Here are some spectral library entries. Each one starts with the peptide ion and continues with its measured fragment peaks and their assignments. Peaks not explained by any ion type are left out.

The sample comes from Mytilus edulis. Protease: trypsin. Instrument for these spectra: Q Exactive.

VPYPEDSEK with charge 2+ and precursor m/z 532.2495
704.3069,100.00 "y6"
233.1276,58.50 "internal-PY-CO"
867.3704,24.18 "y7"
136.0753,21.41 "immonium Y"
169.1331,17.50 "a2"
197.1280,16.10 "b2"
261.1228,15.69 "internal-PY"
342.1285,11.60 "internal-PED"
363.1852,11.49 "y3"
352.6581,11.40 "y6++"
478.2148,9.97 "y4"
482.7150,9.69 "y8++"
558.2018,6.90 "internal-PEDSE"
607.2548,6.24 "y5"
147.1122,5.92 "y1"
964.4191,5.50 "y8"
429.1593,4.79 "internal-PEDS"
84.0809,4.64 "immonium K-NH3"
227.1016,4.30 "internal-PE"
686.2953,4.08 "y6-H2O"
129.1016,3.96 "y1-H2O"
849.3538,3.34 "y7-H2O"
130.0854,3.34 "y1-NH3"
434.1909,1.93 "y7++"
258.1437,1.85 "y2-H2O"
360.1876,1.49 "b3"
199.1063,1.46 "internal-PE-CO"
102.0547,1.37 "immonium E"
589.2430,1.26 "y5-H2O"
505.1916,1.14 "internal-YPED"
P(correct): 0.99

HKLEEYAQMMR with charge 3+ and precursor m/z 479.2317
136.0753,100.00 "immonium Y"
110.0711,52.93 "immonium H"
636.2919,44.14 "y5"
565.2562,42.60 "y4"
437.1977,34.99 "y3"
175.1184,31.30 "y1"
548.2309,23.44 "y4-NH3"
306.1579,14.54 "y2"
102.0548,13.82 "immonium E"
289.1319,13.12 "y2-NH3"
266.1601,12.18 "b2"
799.3538,10.35 "y6"
101.0709,9.33 "immonium Q"
547.2441,9.11 "y4-H2O"
104.0529,8.12 "immonium M"
200.1022,7.38 "internal-AQ"
158.0918,7.11 "y1-NH3"
P(correct): 0.99